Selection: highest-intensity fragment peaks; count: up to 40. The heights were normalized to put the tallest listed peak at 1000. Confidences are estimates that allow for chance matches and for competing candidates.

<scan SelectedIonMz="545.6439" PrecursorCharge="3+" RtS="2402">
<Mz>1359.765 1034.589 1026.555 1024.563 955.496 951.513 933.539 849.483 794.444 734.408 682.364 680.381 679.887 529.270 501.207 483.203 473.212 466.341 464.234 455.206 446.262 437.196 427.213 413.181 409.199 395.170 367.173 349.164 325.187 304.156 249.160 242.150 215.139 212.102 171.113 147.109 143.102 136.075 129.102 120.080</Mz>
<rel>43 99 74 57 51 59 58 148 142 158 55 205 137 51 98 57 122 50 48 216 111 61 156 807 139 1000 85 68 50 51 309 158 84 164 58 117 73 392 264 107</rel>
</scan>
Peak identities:
imm. F 120.080
y1-H2O 129.102
imm. Y 136.075
a2 249.160
IPN internal 325.187
y12++ 679.887
y6 734.408
y8 933.539
y9 1034.589
Match: YIPNLTAKPFEITK
Assignment confidence: 75%
Competing matches: YIPNLTAKPFELTK (15%)
Precursor neutral mass: 1633.910 Da

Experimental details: Digest: trypsin.